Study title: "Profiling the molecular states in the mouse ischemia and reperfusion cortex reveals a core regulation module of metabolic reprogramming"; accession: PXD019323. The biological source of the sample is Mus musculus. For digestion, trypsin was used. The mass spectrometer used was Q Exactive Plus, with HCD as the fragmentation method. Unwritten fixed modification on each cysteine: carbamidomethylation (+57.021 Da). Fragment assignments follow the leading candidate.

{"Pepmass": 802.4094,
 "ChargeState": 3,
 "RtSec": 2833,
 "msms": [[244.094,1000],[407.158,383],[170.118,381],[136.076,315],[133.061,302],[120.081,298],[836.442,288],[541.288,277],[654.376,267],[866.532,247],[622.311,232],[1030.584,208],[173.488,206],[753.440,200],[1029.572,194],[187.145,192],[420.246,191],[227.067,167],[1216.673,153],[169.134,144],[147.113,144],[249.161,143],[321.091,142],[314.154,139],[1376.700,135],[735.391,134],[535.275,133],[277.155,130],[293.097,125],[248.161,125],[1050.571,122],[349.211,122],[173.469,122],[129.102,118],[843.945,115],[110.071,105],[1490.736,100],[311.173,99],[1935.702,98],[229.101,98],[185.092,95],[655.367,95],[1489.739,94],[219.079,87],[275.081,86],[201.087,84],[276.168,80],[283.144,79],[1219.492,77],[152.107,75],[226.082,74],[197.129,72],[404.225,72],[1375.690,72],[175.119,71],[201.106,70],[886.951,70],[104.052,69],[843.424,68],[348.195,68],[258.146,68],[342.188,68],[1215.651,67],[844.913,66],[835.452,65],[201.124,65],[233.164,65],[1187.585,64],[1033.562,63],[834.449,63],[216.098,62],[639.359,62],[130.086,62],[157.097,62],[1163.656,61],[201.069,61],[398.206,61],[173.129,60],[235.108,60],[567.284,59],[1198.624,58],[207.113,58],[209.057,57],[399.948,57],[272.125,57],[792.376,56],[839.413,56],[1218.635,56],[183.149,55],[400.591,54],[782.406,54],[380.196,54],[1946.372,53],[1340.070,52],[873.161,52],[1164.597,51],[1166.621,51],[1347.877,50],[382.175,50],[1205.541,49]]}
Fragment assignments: 175.119 = y1, 276.168 = y2, 404.225 = y3, 541.288 = y4, 654.376 = y5, 753.440 = y6, 866.532 = y7, 1029.572 = y8, 1215.651 = y9, 1375.690 = y10, 1489.739 = y11, 843.424 = y13++, 886.951 = y14++, 244.094 = b2, 407.158 = b3, 1198.624 = y9-NH3, 226.082 = b2-H2O, 227.067 = b2-NH3, 216.098 = a2, 311.173 = PVN internal, 398.206 = SPVN internal, 110.071 = immonium H, 136.076 = immonium Y, 1030.584 = y8 13C, 1490.736 = y11 13C
Candidate sequences: {"DQYLLSPVNCWYLVLHQTR": 0.99}
Molecular formula: C110H165N29O30S; Calculated monoisotopic mass: 2404.1998 Da; Precursor mass error: +2.7 ppm; Bonds covered: 15 of 18; From protein: SLIT-ROBO Rho GTPase-activating protein 3 (Srgap3, Q812A2); Protein's organism: Mus musculus; Precursor neutral mass: 2404.206 Da; Order not fixed by the main ion series: D1-Q2, P7-V8